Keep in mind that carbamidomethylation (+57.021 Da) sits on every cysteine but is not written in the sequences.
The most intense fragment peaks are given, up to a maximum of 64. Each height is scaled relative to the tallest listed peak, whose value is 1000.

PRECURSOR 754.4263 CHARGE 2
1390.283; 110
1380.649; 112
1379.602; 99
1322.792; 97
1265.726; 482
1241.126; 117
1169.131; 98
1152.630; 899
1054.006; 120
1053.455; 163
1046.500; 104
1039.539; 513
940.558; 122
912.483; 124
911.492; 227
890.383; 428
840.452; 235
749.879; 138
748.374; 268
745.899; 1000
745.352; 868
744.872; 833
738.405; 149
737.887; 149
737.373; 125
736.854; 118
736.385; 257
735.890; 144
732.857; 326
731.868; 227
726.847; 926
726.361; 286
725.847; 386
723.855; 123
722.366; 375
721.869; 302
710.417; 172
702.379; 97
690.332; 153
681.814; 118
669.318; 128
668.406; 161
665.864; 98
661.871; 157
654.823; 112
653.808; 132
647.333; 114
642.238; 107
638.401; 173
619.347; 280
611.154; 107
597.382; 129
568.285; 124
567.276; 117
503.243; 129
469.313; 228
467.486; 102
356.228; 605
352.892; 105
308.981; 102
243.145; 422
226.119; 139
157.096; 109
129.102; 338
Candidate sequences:
1. NKIIQATFSISGTK	0.90
Elemental formula: C67H114N18O21
Intensity explained: 30%
Backbone bonds with an ion: 5 of 13
Measured neutral mass: 1506.838 Da
Residues whose order the peaks leave open: N1-K2, T7-K14
Matched peaks: y1-H2O at 129.102, b2-NH3 at 226.119, b2 at 243.145, b3 at 356.228, b4 at 469.313, b5 at 597.382, b6 at 668.406, y7-NH3 at 722.366, y8 at 840.452, y9 at 911.492, y10 at 1039.539, y11 at 1152.630, y12 at 1265.726

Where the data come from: Sample details: run type: standard. Fragmentation | HCD. These are synthetic peptides, not a digest.